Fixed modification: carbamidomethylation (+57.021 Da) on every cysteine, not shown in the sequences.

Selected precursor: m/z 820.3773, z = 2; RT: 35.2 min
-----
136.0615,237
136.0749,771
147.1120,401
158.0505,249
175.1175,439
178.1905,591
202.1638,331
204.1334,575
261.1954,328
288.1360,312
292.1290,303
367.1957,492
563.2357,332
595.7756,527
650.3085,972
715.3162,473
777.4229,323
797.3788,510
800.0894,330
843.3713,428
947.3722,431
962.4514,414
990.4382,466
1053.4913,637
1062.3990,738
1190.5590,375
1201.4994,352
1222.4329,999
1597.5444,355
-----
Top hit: ASYGAHGAQFPDAYGK (confidence 0.99)
Modifications: none
Molecular formula: C74H102N20O23
Calculated monoisotopic mass: 1638.7427 Da
Precursor mass error: -1.6 ppm
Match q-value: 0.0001
Protein match: Transmembrane protein 256 (TMEM256, Q8N2U0)
Location: 23-38
Peptide ends: one end was not made by the enzyme
Residues the ladder does not order: A1-A5, G7-A8, P11-A13
Interpreted peaks: {"136.0749": "imm. Y", "147.1120": "y1", "204.1334": "y2", "292.1290": "YGA internal", "367.1957": "y3", "595.7756": "y11(2+)", "650.3085": "y6", "715.3162": "b8", "797.3788": "y7", "843.3713": "b9", "990.4382": "b10", "1053.4913": "y10", "1190.5590": "y11"}

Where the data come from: Taxonomy: Homo sapiens. Sample conditions: material: retinal pigment epithelium, organelle-enriched fraction; clinical group: no AMD (Minnesota Grading System stage 1). Enzyme used for proteolysis: trypsin. Mass spectrometer used: Orbitrap Fusion Lumos.